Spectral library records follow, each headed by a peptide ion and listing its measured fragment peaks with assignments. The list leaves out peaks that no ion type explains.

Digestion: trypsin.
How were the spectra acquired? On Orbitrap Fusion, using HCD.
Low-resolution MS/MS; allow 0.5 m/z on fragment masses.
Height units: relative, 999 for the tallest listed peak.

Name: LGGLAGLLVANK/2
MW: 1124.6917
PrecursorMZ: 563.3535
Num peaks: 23
129.1 394 y1-H2O
143.2 360 a2
147.1 492 y1
171.2 484 b2
228.2 975 b3
261.2 312 y2
332.3 410 y3
341.3 224 b4
384.3 255 a5
412.3 204 b5
431.3 398 y4
469.4 203 b6
544.5 318 y5
554.4 585 p-H2O++
714.5 926 y7
715.5 369 y7 isotope
785.5 999 y8
786.5 562 y8 isotope
898.5 237 y9
955.7 253 y10
956.7 197 y10 isotope
1012.6 600 y11
1013.6 338 y11 isotope
Est. probability: 0.99